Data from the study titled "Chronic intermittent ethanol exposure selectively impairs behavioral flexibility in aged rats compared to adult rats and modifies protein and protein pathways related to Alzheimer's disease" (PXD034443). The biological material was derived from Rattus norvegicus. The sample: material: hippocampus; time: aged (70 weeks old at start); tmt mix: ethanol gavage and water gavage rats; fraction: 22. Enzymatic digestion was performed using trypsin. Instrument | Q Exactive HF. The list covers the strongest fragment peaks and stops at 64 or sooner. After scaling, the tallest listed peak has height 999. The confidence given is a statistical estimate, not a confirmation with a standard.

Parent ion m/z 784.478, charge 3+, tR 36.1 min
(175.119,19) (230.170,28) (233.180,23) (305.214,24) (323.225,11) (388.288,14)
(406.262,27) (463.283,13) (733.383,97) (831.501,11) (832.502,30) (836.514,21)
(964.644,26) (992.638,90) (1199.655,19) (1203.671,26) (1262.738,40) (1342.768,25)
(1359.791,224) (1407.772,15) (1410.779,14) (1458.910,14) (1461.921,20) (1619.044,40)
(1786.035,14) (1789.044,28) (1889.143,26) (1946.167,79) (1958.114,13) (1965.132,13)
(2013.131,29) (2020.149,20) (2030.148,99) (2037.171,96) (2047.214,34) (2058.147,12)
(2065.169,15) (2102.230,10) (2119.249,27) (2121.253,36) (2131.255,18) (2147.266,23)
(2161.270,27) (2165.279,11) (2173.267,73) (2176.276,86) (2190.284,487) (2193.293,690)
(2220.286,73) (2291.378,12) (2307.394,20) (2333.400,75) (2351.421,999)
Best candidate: [TMTpro]-TGPK[TMTpro]PPK[TMTpro]PSLSSSR
Confidence: fairly confident, 90%
Elemental formula: C86[13C]21H182N22[15N]6O29
Monoisotopic mass: 2350.4154 Da
Explained intensity: 43%
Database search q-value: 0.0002
Source protein: Guanylate cyclase soluble subunit alpha-2 (Gucy1a2, Q9WVI4)
Residues: 699-712
Residues whose order the peaks leave open: P3-K4, P6-K7, P8-S13
Interpreted peaks:
- 175.12: y1+
- 733.38: y7+
- 1262.74: y9+
- 1359.79: y10+
- 1889.14: y12+
- 1946.17: y13+
- 406.26: b1+
- 463.28: b2+
- 992.64: b4+
- 1619.04: b7+
- 1342.77: y10-NH3+
- 964.64: a4+
- 2351.42: p+
- 305.21: intact tag